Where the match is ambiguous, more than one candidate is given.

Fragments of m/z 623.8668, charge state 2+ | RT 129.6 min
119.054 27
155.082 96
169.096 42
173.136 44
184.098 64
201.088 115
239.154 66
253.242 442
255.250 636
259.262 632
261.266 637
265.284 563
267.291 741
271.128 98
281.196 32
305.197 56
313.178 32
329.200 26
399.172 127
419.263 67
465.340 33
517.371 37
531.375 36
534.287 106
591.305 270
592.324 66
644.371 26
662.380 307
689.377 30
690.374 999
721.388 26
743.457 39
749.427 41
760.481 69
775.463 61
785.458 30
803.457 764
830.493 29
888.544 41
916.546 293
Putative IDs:
1) [TMTpro]-NDGVLLLQA [very likely]
Mods: a TMTpro tag on the N-terminus
Molecular formula: C49[13C]7H96N12[15N]2O17
Calculated mass: 1245.7253 Da
Precursor mass error: -5.0 ppm
Backbone bonds with an ion: 6 of 8
Residues whose order the peaks leave open: L7-A9
Annotated peaks: [(419.26, "b1"), (534.29, "b2"), (591.31, "b3"), (690.37, "b4"), (803.46, "b5"), (916.55, "b6"), (201.09, "y2-NH3"), (785.46, "b5-H2O"), (662.38, "a4"), (775.46, "a5"), (888.54, "a6")]

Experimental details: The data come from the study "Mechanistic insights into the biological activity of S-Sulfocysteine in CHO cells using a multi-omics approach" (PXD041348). Source organism: Cricetulus griseus. Recorded for this sample: run type: fraction series; strain: CHO-K1 GS; material: cells; extract: tryptic peptides, high pH reversed-phase fraction; fraction: fraction 2. Digestion: trypsin. Data were collected on timsTOF Pro.